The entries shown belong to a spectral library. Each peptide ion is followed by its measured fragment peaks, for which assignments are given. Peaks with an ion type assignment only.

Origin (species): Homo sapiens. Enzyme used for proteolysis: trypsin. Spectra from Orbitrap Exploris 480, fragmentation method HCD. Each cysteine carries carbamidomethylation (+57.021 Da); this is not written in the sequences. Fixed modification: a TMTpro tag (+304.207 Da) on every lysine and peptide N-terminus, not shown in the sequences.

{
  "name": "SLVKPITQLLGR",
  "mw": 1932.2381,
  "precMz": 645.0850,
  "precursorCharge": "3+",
  "peak_mz": [158.092, 175.118, 215.113, 232.140, 305.214, 392.246, 458.308, 505.329, 518.853, 586.367, 604.398, 623.923, 665.430, 674.445, 687.414, 714.963, 738.474, 771.504, 795.014, 897.549, 1329.855],
  "RelativeIntensity": [71, 295, 67, 103, 290, 230, 68, 234, 501, 71, 300, 119, 217, 76, 153, 104, 231, 106, 137, 999, 156],
  "ion": ["y1-NH3", "y1", "y2-NH3", "y2", "cleaved tag", "b1", "y4", "b2", "b4^2", "y5", "b3", "b6^2", "y9^2", "b7^2", "y6", "y10^2", "b8^2", "y11^2", "b9^2", "y8", "y9"]
}
Assignment confidence: 99%

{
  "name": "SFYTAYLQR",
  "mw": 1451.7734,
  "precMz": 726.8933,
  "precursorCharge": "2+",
  "peak_mz": [112.087, 120.081, 136.075, 158.092, 175.119, 286.150, 303.177, 305.214, 392.246, 399.235, 539.314, 579.325, 650.363, 702.377, 751.410, 785.414, 803.421, 856.450, 874.460, 914.469, 1037.525, 1061.540, 1150.610],
  "RelativeIntensity": [95, 355, 733, 126, 999, 215, 104, 592, 205, 98, 114, 91, 102, 110, 120, 121, 244, 114, 685, 139, 241, 180, 97],
  "ion": ["imm. R-NH3", "imm. F", "imm. Y", "y1-NH3", "y1", "y2-NH3", "y2", "cleaved tag", "b1", "y3-NH3", "b2", "y4", "y5", "b3", "y6", "b4-H2O", "b4", "b5-H2O", "b5", "y7", "b6", "y8", "b7"]
}
Assignment confidence: 99%

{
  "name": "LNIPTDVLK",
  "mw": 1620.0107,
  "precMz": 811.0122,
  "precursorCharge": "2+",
  "peak_mz": [305.214, 390.303, 418.297, 451.319, 504.345, 532.340, 564.403, 617.432, 645.424, 663.472, 778.499, 958.550, 976.598, 1057.616],
  "RelativeIntensity": [497, 81, 286, 999, 63, 532, 466, 140, 271, 110, 55, 63, 381, 57],
  "ion": ["cleaved tag", "a1", "b1", "y1", "a2", "b2", "y2", "a3", "b3", "y3", "y4", "b6", "y6", "b7"]
}
Assignment confidence: 99%

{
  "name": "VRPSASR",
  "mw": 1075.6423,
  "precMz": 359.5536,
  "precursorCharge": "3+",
  "peak_mz": [112.087, 157.108, 158.092, 175.119, 238.118, 245.124, 256.129, 259.140, 262.150, 280.695, 305.214, 328.677, 333.188, 353.550, 376.287, 404.282, 420.220, 499.261, 500.244, 517.272, 543.357, 656.346],
  "RelativeIntensity": [313, 43, 140, 463, 50, 107, 51, 112, 45, 126, 168, 84, 110, 45, 56, 206, 202, 112, 106, 999, 123, 305],
  "ion": ["imm. R-NH3", "y1-H2O", "y1-NH3", "y1", "int(PSA-H2O)", "y2-NH3", "int(PSA)", "y5^2", "y2", "b2^2", "cleaved tag", "y6-NH3^2", "y3", "p-H2O^3", "a1", "b1", "y4", "y5-H2O", "y5-NH3", "y5", "b2-NH3", "y6-NH3"]
}
Assignment confidence: 99%